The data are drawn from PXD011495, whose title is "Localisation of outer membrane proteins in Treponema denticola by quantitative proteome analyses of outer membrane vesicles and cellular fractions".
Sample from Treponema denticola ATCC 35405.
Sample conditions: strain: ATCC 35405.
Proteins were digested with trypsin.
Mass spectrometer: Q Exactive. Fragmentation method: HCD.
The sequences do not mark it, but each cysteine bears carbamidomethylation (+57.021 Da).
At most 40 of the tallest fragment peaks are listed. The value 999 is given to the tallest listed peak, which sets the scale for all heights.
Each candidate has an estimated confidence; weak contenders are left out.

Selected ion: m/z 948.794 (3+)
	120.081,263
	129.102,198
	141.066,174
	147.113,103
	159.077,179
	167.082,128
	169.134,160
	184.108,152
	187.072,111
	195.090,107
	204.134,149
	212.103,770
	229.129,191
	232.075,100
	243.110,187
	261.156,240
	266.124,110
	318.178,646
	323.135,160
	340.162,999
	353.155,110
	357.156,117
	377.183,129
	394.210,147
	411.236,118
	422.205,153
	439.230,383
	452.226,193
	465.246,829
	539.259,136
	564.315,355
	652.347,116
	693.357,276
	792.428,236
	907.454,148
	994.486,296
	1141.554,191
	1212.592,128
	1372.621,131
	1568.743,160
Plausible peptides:
#1 GEPNQVISVGHASPVCAFSDVEVFGGGK	confident
Formula: C124H190N34O41S | Theoretical neutral mass: 2843.3548 Da | Share of listed intensity explained: 79% | Bonds covered: 15 of 27 | Protein: TldD/PmbA family protein (TDE_2406, Q73JL2) | Position in protein: 461-488 | Observed mass: 2843.360 Da
Identified fragments: y_1 147.11 | y_2 204.13 | y_3 261.16 | y_4 318.18 | y_5 465.25 | y_6 564.32 | y_7 693.36 | y_8 792.43 | y_9 907.45 | y_10 994.49 | y_11 1141.55 | y_12 1212.59 | y_13 1372.62 | y_15 1568.74 | b_2 187.07 | y_1-H2O 129.10 | a_2 159.08 | internal PN-CO 184.11 | internal PN 212.10 | internal CA 232.08 | internal NQ 243.11 | internal GHA 266.12 | internal PNQ 340.16 | internal GHAS 353.16 | internal PNQV 439.23 | F immonium 120.08